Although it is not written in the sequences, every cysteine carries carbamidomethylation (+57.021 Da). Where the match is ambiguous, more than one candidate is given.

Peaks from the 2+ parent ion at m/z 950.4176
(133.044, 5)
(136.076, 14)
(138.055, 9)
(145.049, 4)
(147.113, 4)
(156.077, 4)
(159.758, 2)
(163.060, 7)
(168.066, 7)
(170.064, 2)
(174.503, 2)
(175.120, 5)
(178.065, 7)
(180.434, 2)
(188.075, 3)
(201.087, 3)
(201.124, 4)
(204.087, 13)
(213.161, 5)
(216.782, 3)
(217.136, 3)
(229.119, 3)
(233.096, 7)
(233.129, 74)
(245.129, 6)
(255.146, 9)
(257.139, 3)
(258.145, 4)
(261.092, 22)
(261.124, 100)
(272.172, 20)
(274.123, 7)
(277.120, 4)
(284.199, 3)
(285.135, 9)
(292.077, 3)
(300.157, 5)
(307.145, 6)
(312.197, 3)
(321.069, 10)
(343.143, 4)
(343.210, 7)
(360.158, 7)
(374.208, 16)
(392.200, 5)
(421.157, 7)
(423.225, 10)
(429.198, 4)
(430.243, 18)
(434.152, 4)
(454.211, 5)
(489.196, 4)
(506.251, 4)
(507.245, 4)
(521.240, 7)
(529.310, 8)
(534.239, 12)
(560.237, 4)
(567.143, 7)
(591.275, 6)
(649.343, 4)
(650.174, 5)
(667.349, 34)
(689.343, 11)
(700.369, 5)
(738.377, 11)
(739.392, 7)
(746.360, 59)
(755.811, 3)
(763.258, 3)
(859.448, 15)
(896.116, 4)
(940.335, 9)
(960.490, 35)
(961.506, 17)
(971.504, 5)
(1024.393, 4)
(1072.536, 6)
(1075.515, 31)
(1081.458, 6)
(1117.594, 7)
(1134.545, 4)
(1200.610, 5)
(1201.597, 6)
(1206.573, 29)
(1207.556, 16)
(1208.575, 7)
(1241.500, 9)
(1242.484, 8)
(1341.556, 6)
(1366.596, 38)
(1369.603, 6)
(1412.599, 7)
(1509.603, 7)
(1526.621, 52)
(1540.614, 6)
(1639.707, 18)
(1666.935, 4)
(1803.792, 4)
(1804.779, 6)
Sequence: PYICCMDTIGCVSAPR (0.99)
Calculated monoisotopic mass: 1898.8147 Da
Matched intensity: 58%
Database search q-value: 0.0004
Ions assigned:
- 133.044: immonium C(cam)
- 136.076: immonium Y
- 175.120: y1
- 233.129: a2
- 255.146: y2-NH3
- 258.145: internal-VSA
- 261.124: b2
- 272.172: y2
- 274.123: internal-IC
- 292.077: internal-CM
- 321.069: internal-CC
- 343.210: y3
- 374.208: b3
- 430.243: y4
- 434.152: internal-ICC
- 529.310: y5
- 534.239: b4
- 689.343: y6
- 746.360: y7
- 859.448: y8
- 940.335: b7
- 960.490: y9
- 1075.515: y10
- 1206.573: y11
- 1366.596: y12
- 1509.603: y13-NH3
- 1526.621: y13
- 1639.707: y14

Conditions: Protease for the digest: trypsin. Peptides were fragmented with HCD.